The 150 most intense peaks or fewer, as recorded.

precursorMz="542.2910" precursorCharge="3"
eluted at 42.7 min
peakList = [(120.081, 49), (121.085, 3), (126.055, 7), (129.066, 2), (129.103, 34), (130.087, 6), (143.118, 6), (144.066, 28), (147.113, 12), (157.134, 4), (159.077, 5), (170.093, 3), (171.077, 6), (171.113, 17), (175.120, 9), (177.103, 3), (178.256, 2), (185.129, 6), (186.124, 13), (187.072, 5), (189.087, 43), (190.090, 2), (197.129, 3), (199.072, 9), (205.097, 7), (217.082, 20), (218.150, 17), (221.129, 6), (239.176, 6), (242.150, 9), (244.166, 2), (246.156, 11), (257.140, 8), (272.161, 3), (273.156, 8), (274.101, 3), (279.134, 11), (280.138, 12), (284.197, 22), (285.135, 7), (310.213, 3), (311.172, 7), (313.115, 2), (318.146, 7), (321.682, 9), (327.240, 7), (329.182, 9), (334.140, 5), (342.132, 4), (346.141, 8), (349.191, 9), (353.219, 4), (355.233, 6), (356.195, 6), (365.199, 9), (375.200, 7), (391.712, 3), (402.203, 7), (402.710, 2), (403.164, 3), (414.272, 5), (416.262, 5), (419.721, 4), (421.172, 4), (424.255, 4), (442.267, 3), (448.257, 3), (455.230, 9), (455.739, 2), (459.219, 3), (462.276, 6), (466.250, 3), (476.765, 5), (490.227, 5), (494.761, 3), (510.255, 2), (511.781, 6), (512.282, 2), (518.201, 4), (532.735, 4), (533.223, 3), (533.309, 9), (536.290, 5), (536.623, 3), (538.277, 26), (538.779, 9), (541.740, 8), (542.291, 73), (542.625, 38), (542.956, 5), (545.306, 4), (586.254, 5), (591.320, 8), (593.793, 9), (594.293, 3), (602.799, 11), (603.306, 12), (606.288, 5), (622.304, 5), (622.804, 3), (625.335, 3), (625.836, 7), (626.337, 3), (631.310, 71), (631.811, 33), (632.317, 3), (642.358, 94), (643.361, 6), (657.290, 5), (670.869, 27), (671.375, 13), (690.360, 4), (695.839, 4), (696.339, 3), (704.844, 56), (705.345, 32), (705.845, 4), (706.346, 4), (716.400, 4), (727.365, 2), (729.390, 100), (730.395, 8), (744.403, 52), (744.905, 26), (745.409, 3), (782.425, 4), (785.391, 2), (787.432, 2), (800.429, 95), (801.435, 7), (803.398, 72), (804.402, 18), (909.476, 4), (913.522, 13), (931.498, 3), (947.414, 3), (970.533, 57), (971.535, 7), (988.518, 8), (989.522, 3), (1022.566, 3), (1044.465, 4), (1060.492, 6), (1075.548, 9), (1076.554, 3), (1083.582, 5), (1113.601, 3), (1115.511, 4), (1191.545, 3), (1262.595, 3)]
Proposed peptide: HFTRPGAAALLDEAR
Estimated probability: 0.99
Elemental formula: C71H113N23O21; Calculated monoisotopic mass: 1623.8481 Da; Mass error: +1.9 ppm; Bond coverage: 10 of 14; Observed mass: 1623.851 Da; Order not shown by the fragments: T3-R4, P5-A8
Peak labels:
- 542.291: prec+++
- 744.403: y14++
- 120.081: immonium F
- 542.625: prec+++ 13C
- 670.869: y13++
- 744.905: y14++ 13C
- 671.375: y13++ 13C
- 603.306: y5
- 246.156: y2
- 175.120: y1
- 257.140: a2
- 375.200: y3
- 285.135: b2
- 625.836: b12++
- 511.781: b10++
- 622.304: b5-NH3
- 490.227: y4
- 1083.582: y11
- 542.956: prec+++ 13C2
- 536.290: prec-H2O+++
- 716.400: y6
- 419.721: b8++
- 909.476: b9
- 690.360: b13++
- 536.623: prec-H2O+++ 13C
- 626.337: b12++ 13C
- 745.409: y14++ 13C2
- 121.085: immonium F 13C
- 1022.566: b10
- 787.432: y7
- 512.282: b10++ 13C
Likely interfering peptide: DTFGESGKPDELMAK [z=3] - y1 147.113, b2 217.082, y2 218.150, y3 349.191, b4 421.172, y4 462.276, y5 591.320, y6 706.346, y7 803.398, y8 931.498, y9 988.518, y10 1075.548

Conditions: Source organism: Moorella thermoacetica ATCC 39073. Digested with trypsin. Spectra were acquired by HCD fragmentation; the instrument was Orbitrap Fusion Lumos.